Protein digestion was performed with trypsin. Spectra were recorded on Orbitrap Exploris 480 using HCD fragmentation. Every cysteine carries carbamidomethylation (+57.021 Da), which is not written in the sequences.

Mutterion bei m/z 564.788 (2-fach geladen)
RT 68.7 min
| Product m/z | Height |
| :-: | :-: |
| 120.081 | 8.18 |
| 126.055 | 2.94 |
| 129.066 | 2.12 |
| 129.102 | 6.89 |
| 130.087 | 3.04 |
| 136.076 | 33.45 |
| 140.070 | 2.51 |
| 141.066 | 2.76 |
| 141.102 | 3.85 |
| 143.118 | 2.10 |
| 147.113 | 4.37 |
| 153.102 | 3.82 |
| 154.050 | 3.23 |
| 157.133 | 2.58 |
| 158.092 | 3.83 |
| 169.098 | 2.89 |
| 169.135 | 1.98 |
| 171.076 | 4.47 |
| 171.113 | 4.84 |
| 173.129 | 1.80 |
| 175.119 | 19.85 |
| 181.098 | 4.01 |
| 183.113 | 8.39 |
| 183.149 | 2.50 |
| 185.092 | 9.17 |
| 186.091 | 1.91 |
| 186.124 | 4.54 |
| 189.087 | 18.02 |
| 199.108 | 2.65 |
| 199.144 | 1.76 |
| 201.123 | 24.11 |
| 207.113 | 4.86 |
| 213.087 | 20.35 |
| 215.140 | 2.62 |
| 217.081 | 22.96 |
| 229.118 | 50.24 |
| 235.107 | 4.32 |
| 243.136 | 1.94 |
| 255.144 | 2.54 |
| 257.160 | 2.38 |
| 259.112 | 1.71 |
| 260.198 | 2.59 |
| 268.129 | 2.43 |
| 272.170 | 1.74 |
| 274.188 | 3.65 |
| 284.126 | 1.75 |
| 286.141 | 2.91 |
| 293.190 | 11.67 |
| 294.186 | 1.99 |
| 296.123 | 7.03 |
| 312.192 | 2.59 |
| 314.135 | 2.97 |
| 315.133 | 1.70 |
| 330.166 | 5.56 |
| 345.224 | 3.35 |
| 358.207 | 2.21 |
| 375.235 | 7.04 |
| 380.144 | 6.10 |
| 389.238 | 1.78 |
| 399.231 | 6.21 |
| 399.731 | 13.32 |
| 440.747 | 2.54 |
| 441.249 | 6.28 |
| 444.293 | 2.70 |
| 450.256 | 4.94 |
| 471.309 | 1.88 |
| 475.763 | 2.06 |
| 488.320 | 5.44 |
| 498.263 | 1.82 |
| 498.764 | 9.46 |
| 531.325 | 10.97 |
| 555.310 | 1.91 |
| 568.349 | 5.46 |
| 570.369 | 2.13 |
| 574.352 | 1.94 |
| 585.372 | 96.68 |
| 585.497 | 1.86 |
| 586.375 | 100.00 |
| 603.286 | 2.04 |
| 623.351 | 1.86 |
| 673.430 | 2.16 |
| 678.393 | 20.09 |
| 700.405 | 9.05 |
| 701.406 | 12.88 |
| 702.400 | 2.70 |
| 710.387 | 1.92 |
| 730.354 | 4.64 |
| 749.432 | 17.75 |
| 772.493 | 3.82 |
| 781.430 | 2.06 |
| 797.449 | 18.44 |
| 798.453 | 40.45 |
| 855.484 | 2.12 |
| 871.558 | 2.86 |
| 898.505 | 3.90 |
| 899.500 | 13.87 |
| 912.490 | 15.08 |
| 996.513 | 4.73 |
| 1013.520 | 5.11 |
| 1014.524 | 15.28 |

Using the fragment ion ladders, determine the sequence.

For the precursor at m/z 564.788 in charge state 2+, the neutral mass is 1127.561 Da.

y series from the C-terminal end, starting value H2O + H+ (19.018):
y1 175.119: +156.101 = R
y2 274.188: +99.069 = V
y3 345.224: +71.036 = A
y4 444.293: +99.069 = V
y5 531.325: +87.032 = S
y6 678.393: +147.068 = F
y7 749.432: +71.039 = A
y8 912.490: +163.058 = Y
Last y -> MH+ (whole peptide): 216.08 = a gap that could be D + T, or E + S

Reading the b ions from the N-terminus, with a proton (1.007) as the start:
b2 217.081: +216.074 = a gap that could be D + T, or E + S
b3 380.144: +163.063 = Y

These singly charged ions give only part of the sequence: [gap 216.074]YAFSVAVR.

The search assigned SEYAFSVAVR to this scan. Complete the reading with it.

Gap 216.074 -> SE (216.075)
Calculated mass 1127.561 Da; observed 1127.561 Da.

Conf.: 99%
Fragment assignments: 120.08 is immonium F, 136.08 is immonium Y, 158.09 is y1-NH3, 175.12 is y1, 189.09 is a2, 217.08 is b2, 257.16 is y2-NH3, 274.19 is y2, 345.22 is y3, 380.14 is b3, 444.29 is y4, 531.33 is y5, 678.39 is y6, 749.43 is y7, 912.49 is y8
Apparently also in the isolation window: IDTPDPLTVR/2 at m/z 563.81, with 229.12 is b2, 330.17 is b3, 375.24 is y3, 488.32 is y4, 585.37 is y5, 797.45 is y7, 898.51 is y8, 1013.52 is y9